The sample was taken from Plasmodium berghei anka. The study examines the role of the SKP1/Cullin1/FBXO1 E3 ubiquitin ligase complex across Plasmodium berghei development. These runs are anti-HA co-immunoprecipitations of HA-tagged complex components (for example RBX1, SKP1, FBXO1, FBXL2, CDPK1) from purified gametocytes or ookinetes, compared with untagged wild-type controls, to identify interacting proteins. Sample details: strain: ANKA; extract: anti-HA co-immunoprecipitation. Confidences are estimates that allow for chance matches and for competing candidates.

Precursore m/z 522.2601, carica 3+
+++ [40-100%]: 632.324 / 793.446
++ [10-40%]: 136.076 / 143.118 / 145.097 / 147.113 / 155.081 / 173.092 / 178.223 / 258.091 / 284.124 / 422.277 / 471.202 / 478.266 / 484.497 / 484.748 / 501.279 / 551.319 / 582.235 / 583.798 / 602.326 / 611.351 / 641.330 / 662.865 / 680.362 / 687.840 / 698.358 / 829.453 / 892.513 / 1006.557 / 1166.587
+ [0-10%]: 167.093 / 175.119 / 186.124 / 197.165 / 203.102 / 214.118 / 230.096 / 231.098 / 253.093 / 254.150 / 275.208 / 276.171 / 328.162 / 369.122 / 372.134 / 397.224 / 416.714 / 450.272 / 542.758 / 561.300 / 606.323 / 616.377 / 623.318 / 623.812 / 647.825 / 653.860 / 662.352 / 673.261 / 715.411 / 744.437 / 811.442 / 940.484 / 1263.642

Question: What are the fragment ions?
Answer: 147.113 = y1; 275.208 = y2; 422.277 = y3; 551.319 = y4; 680.362 = y5; 793.446 = y6; 397.224 = y6^2; 892.513 = y7; 1006.557 = y8; 1166.587 = y9; 583.798 = y9^2; 1263.642 = y10; 632.324 = y10^2; 173.092 = b2; 673.261 = b6; 662.352 = y5-H2O; 623.318 = y10-H2O^2; 623.812 = y10-NH3^2; 687.840 = y11-H2O^2; 155.081 = b2-H2O; 284.124 = b3-H2O; 145.097 = a2; 186.124 = int(NV-CO); 203.102 = int(TE-CO); 214.118 = int(NV); 230.096 = int(PC(+57.02)-CO); 231.098 = int(TE); 258.091 = int(PC(+57.02)); 276.171 = int(FK); 372.134 = int(PC(+57.02)N); 471.202 = int(PC(+57.02)NV)

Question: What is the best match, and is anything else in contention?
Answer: ATEPC(+57.02)NVIEEFKK (very strong)

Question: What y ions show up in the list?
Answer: y1, y2, y3, y4, y5, y6, y7, y8, y9 and y10.

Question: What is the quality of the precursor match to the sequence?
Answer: The m/z calculates to 522.2607, so the error is -1.2 ppm.

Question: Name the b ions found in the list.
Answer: b2 and b6.